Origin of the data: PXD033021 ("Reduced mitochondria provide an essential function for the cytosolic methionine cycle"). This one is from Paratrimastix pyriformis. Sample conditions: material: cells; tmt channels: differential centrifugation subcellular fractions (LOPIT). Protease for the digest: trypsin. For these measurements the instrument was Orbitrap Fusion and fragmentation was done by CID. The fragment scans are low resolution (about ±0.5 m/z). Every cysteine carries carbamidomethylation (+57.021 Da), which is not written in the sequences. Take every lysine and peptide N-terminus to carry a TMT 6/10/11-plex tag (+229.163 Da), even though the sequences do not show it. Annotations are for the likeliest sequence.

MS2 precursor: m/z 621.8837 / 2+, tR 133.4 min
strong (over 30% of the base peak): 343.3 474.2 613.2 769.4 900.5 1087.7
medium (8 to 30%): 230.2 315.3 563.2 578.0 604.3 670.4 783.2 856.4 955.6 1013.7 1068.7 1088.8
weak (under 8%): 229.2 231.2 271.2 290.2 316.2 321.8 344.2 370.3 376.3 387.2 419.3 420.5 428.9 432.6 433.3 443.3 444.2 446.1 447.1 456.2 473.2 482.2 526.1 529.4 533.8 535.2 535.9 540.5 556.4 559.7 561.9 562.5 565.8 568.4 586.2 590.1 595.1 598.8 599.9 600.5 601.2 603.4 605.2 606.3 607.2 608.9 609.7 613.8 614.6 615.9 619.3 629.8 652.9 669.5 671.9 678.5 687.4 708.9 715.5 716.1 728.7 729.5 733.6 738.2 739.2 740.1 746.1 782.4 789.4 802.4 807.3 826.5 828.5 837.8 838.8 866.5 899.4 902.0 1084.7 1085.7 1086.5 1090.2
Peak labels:
387.2: y3 +VLR
769.4: y6 +PVW
900.5: y7 +M
343.3: b1 +L
474.2: b2 +M
670.4: b4 +PV
856.4: b5 +W
955.6: b6 +V
1068.7: b7 +L
271.2: y2-17
456.2: b2-18
315.3: a1
613.2: p-18^2+
Best match: LMPVWVLR [0.99]
Precursor mass error: +0.6 ppm | Share of listed intensity explained: 49% | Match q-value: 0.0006 | Protein's organism: Paratrimastix pyriformis